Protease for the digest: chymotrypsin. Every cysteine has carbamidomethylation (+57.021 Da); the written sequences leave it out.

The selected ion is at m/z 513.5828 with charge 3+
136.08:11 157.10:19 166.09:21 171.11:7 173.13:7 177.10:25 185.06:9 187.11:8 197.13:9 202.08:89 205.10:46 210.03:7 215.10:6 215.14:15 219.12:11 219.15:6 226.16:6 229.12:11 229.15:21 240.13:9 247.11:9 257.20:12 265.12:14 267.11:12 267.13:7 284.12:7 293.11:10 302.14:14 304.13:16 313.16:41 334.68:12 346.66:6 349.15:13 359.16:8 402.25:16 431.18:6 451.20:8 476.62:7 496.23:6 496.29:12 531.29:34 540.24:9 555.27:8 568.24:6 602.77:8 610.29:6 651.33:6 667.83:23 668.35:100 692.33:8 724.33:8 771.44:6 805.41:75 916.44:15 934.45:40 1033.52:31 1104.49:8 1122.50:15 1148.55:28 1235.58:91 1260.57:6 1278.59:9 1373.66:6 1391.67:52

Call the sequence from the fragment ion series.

In neutral form, the 3+ precursor at m/z 513.5828 has a mass of 1537.727 Da.

y ions, from the C-terminus, starting at water plus a proton (19.018):
y(n) 402.25: +383.23 = an unread stretch
y(n) 531.29: +129.04 = E
y(n) 668.35: +137.06 = H
y(n) 805.41: +137.06 = H
y(n) 934.45: +129.04 = E
y(n) 1033.52: +99.07 = V
y(n) 1148.55: +115.03 = D
y(n) 1235.58: +87.03 = S
y(n) 1391.67: +156.09 = possibly R, or G + V
Between the last y ion and the whole peptide (MH+): 147.06 = F

Together the steps give F[gap 156.09]SDVEHHE[gap 383.23], with each open stretch written as its mass.

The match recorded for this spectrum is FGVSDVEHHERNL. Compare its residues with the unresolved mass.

- GV: calculated 156.090, observed 156.09
- RNL: calculated 383.228, observed 383.23
The whole peptide comes to 1537.727 Da, against 1537.727 measured.

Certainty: 99%
Matched peaks: internal-GV (157.10), a2 (177.10), internal-VS (187.11), b2 (205.10), internal-DV (215.10), y2-NH3 (229.12), internal-EH (267.11), internal-VSD-H2O (284.12), internal-VSD (302.14), y5++ (334.68), internal-GVSD (359.16), y3 (402.25), internal-SDVE (431.18), y4 (531.29), y5-NH3 (651.33), y11++ (667.83), y5 (668.35), y6 (805.41), y7-H2O (916.44), y7 (934.45), y8 (1033.52), y9 (1148.55), y10 (1235.58), y12-H2O (1373.66), y12 (1391.67)